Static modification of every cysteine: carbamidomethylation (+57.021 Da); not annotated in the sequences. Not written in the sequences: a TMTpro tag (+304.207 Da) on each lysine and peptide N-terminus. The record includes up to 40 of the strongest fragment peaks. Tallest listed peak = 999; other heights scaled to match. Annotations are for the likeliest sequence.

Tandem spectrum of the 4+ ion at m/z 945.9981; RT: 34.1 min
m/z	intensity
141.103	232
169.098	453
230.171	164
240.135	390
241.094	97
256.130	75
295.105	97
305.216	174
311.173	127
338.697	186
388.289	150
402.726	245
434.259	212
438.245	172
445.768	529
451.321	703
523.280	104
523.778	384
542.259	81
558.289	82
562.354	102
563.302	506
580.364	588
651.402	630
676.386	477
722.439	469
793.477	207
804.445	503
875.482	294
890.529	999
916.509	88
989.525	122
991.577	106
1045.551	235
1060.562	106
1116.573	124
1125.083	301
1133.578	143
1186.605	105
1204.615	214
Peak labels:
451.32  y1+
580.36  y2+
651.40  y3+
722.44  y4+
793.48  y5+
890.53  y6+
445.77  y6++
991.58  y7+
1116.57  y29+++
434.26  b1+
563.30  b2+
676.39  b3+
804.45  b4+
875.48  b5+
989.53  b6+
1133.58  b8+
1204.62  b9+
1060.56  b15++
1125.08  b16++
562.35  y2-H2O+
1186.61  b9-H2O+
141.10  int(AP-CO)
169.10  int(AP)
240.14  int(APA)
256.13  int(SAP)
311.17  int(APAA)
916.51  int(PAADKE)
305.22  intact tag
First choice: EELQANGSAPAADKEEPASGSAATPAAAEK
Conf.: secure, 99%
Alternative assignments: nothing close
PTMs: only the fixed ones; Formula: C142[13C]21H265N37[15N]6O58; Calculated monoisotopic mass: 3779.9635 Da; Mass error: -0.1 ppm; Explained intensity: 82%; Bonds covered: 17 of 29; Organism: Mus musculus; Neutral mass: 3779.963 Da; Order taken from the database: G7-S8, P10-E15, P17-A23

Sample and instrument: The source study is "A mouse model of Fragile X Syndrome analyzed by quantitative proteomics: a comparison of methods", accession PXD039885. The biological material was derived from Mus musculus. Cryopulverized cerebellum lysed by sonication, DTT/CAA, SP3 cleanup and on-bead Trypsin/LysC digestion; TMTpro labeling and high pH reverse phase fractionation; EASY-nLC 1200, 50 cm EASY-Spray column, Orbitrap Eclipse with MS2, SPS-MS3 or RTS-MS3 acquisition. Enzymatic digestion was performed using trypsin. Instrument = Orbitrap Eclipse; fragmentation = HCD.